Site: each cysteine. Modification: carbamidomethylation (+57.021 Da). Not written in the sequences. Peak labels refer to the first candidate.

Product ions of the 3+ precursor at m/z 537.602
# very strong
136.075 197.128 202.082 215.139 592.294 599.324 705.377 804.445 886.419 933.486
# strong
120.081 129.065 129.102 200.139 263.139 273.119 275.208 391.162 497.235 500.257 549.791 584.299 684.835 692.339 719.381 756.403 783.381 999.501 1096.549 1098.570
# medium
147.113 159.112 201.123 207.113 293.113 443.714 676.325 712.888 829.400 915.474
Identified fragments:
129.102  y1-H2O
136.075  Imm-Y
147.113  y1
201.123  internal IS
202.082  internal SN
215.139  a2
273.119  internal SNA
275.208  y2
293.113  internal YE
497.235  b5-H2O
584.299  y10 2+
592.294  y5
676.325  y12-NH3 2+
684.835  y12 2+
705.377  y6
804.445  y7
915.474  y8-H2O
933.486  y8
1096.549  y9
Top candidate: EISNAYEVLSDDKK
Posterior probability: 0.99
PTMs: none | Formula: C69H111N17O27 | Calculated mass: 1609.7835 Da | Backbone bonds with an ion: 9 of 13 | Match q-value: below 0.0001 | Measured neutral mass: 1609.784 Da
Further peaks fit a co-eluting peptide: VSNIVVIGHSACGGIK/3 at m/z 537.63, with y7 692.339, y8 829.400, y9 886.419, y10 999.501, y11 1098.570

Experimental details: organism=Lathyrus oleraceus. Conditions of this sample: material: chloroplast membrane fraction; extract: sucrose gradient membrane fraction, in-gel tryptic digest. Proteins were cut into peptides with trypsin. Instrument = Orbitrap Eclipse.